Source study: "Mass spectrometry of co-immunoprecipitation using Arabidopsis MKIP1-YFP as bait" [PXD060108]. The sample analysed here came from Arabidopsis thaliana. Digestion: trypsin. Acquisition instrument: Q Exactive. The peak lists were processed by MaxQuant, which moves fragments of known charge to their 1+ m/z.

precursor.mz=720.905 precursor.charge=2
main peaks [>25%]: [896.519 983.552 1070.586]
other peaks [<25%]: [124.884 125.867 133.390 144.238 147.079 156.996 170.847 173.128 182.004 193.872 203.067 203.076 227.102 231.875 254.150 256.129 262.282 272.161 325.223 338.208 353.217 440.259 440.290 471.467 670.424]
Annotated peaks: 670.424 = y(6) | 896.519 = y(8) +PE | 983.552 = y(9) +S | 1070.586 = y(10) +S | 272.161 = b(3) +LGT | 254.150 = b(3)-H2O | 353.217 = b(4)-H2O | 227.102 = internal PE
ID: LGTVSSPEPISVVR [good, 90%]
PTMs: none | Calculated monoisotopic mass: 1439.7984 Da | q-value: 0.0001 | Species: Arabidopsis thaliana | Order not fixed by the main ion series: L1-T3, P7-E8, P9-R14